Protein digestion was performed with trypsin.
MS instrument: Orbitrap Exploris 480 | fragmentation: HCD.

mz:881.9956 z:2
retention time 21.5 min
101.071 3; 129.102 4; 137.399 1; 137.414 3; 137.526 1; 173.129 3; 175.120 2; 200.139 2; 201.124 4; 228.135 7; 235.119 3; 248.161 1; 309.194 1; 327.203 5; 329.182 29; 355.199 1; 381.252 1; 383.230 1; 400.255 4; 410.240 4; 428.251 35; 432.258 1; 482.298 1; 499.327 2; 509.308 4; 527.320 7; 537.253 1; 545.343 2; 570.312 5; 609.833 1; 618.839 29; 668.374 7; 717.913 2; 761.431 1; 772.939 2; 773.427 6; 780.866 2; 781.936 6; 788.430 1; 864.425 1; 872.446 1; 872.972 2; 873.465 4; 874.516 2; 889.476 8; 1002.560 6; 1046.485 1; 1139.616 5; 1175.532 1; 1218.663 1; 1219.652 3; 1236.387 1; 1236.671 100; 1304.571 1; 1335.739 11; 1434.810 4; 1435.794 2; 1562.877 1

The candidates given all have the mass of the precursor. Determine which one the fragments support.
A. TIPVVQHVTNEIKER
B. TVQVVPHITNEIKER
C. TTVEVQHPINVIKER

The answer is B, TVQVVPHITNEIKER. Per candidate, the matched b and y ions number 8 for A, 23 for B and 5 for C.

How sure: confident, 99%
Fragment assignments: 1236.671 = y10 | 428.251 = b4 | 618.839 = y10 2+ | 329.182 = b3 | 1335.739 = y11 | 889.476 = y7 | 668.374 = y11 2+ | 527.320 = b5 | 228.135 = VQ internal | 781.936 = y13 2+ | 773.427 = y13-NH3 2+ | 1002.560 = y8 | 570.312 = y9 2+ | 327.203 = VQV internal | 1139.616 = y9 | 1434.810 = y12 | 509.308 = b5-H2O | 400.255 = a4 | 410.240 = b4-H2O | 201.124 = b2 | 173.129 = a2 | 1219.652 = y10-NH3 | 101.071 = imm Q | 235.119 = PH internal | 175.120 = y1 | 499.327 = a5 | 772.939 = y13-H2O 2+ | 874.516 = b8 | 545.343 = y4 | 200.139 = VQ-CO internal | 717.913 = y12 2+ | 432.258 = y3 | 788.430 = y6 | 872.446 = y7-NH3 | 761.431 = b7 | 1562.877 = y13 | 609.833 = b11 2+